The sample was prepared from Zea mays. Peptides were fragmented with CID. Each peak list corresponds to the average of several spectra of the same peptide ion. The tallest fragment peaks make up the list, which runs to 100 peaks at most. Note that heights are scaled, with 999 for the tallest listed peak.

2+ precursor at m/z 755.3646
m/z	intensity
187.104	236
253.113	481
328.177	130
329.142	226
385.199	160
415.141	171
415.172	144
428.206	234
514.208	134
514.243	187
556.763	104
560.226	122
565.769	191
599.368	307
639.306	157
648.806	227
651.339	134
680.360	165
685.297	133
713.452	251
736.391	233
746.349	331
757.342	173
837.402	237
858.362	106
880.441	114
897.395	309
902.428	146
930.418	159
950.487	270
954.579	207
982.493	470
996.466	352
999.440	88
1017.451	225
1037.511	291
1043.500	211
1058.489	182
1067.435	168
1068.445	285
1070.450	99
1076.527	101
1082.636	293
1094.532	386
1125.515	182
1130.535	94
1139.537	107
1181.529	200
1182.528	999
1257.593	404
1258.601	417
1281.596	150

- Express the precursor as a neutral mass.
  Take the m/z, subtract 1.00728, multiply what remains by 2, and you get 1508.715 Da.

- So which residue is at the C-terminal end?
  Phenylalanine, F.

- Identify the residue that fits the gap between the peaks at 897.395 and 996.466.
  The gap comes to 99.071. The residue that fits is valine (V), residue mass 99.068.

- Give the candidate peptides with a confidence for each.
  1. DVIGEVSHLSGYSF (confidence 0.99)

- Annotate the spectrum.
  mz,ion
187.104,a2
253.113,y2
328.177,b3
385.199,b4
514.243,b5
560.226,y5
639.306,y12-H2O^2
746.349,p-H2O^2
837.402,b8
897.395,y8
950.487,b9
996.466,y9
1037.511,b10
1076.527,b11-H2O
1094.532,b11
1125.515,y10
1182.528,y11
1257.593,b12
1258.601,b12 iso1

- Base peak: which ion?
  The annotation at m/z 1182.528 is y11, which stands for the last 11 residues (GEVSHLSGYSF), charge 1+.

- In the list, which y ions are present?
  y2, y5, y8, y9, y10 and y11.

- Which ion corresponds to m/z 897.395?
  m/z 897.395 is identified as y8, representing the last 8 residues (SHLSGYSF), charge 1+.